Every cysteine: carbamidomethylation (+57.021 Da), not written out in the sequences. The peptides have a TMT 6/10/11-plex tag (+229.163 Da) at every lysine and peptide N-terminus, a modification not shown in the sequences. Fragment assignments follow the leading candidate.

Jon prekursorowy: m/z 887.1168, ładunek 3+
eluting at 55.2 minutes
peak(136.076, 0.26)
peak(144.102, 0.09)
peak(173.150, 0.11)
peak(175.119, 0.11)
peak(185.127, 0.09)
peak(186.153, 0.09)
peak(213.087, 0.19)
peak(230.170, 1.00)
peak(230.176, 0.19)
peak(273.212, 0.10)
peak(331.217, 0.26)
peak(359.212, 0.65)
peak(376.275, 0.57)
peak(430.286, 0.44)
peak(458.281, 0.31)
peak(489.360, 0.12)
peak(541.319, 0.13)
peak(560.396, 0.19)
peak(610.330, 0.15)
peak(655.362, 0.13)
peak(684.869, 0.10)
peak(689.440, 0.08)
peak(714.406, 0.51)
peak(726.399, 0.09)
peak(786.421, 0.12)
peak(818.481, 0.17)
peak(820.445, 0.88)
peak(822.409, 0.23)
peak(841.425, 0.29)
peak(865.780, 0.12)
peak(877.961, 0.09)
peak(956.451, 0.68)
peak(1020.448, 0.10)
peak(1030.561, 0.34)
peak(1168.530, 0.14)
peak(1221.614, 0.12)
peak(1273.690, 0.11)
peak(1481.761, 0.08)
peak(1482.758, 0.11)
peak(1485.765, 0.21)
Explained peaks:
ion	m/z
y_1 +K	376.275
y_2 +I	489.360
y_3 +A	560.396
y_4 +E	689.440
y_5 +E	818.481
y_7 +PD	1030.561
y_10^2+ +LQR	714.406
y_12^2+ +PD	820.445
y_13^2+ +D	877.961
b_1 +E	359.212
b_2 +V	458.281
b_7	1020.448
b_3-64	541.319
b_4-64	655.362
b_5-64	726.399
b_6-64	841.425
b_7-64	956.451
b_9-64	1168.530
a_1	331.217
a_2	430.286
precursor-64^3+	865.780
internal-AI	185.127
internal-DP	213.087
internal-PDLQR	610.330
tag ion	230.170
ID: EVM[Oxidation]NADDPDLQRPDEEAIK
Confidence: 99%
PTMs: oxidation on M3
Elemental formula: C106[13C]8H185N27[15N]2O41S
Mass error: +2.7 ppm
Matched intensity: 79%
Bond coverage: 11 of 18
Organism: Homo sapiens

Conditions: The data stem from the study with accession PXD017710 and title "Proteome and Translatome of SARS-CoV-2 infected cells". This one is from Homo sapiens. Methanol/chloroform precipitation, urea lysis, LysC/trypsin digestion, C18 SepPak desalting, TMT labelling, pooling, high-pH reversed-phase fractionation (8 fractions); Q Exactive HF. Recorded for this sample: run type: fraction series; material: cells; fraction: 1. Proteolysis was carried out with trypsin. Precursors were fragmented using HCD; instrument: Q Exactive HF.